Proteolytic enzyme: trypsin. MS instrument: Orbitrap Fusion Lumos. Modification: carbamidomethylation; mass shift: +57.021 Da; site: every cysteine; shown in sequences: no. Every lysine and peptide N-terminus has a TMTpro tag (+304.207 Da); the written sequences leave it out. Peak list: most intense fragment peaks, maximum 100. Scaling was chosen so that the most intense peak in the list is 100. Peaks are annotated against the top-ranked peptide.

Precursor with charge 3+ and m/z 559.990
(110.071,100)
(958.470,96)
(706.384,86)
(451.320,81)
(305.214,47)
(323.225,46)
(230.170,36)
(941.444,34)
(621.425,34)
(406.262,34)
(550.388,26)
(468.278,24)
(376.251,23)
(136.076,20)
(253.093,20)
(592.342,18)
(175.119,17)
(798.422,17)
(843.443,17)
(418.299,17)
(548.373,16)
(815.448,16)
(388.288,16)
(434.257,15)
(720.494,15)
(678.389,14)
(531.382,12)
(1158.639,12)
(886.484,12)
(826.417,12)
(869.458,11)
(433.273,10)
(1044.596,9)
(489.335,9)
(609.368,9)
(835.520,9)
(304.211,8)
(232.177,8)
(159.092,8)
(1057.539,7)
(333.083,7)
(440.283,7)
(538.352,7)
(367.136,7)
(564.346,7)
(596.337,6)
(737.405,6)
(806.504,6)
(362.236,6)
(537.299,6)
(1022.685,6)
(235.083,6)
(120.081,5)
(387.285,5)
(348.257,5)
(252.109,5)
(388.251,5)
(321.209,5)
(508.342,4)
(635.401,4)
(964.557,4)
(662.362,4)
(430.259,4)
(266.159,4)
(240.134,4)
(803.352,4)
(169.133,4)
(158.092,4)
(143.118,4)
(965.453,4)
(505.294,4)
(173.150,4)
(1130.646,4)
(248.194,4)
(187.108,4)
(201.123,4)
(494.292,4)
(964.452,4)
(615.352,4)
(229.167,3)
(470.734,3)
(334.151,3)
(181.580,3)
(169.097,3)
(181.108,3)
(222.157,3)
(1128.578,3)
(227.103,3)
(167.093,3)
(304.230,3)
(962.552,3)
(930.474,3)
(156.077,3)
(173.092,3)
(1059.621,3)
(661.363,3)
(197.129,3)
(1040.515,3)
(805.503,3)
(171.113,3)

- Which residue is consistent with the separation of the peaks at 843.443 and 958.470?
  The difference is 115.027, which corresponds to aspartate (D), residue mass 115.027.

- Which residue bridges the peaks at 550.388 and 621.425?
  With a residue mass of 71.037, alanine (A) matches the gap of 71.037.

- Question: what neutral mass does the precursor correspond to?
  The m/z less the proton mass (1.00728), all multiplied by 3, is 1676.948 Da.

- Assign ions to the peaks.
  110.071  H immonium
958.470  b5+
706.384  b3+
451.320  y1+
305.214  tag ion
941.444  b5-NH3+
621.425  y3+
406.262  b1+
550.388  y2+
253.093  int HD
592.342  b2+
843.443  b4+
815.448  a4+
720.494  y4+
678.389  a3+
826.417  b4-NH3+
835.520  y5+
159.092  W immonium
1057.539  b6+
367.136  int NHD
564.346  a2+
252.109  int NH
143.118  int VA-CO
470.734  b5-H2O++
1128.578  b7+
930.474  a5+
1040.515  b6-NH3+
171.113  int VA

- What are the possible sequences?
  {"TWNHDVAVK": "secure, 99%"}

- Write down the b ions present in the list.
  b1, b2, b3, b4, b5, b6 and b7.

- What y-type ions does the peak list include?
  y1, y2, y3, y4 and y5.

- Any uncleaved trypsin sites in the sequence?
  No missed cleavages.

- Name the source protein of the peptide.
  Receptor-interacting serine/threonine-protein kinase 3 (Ripk3, Q9QZL0), residues 43 to 51.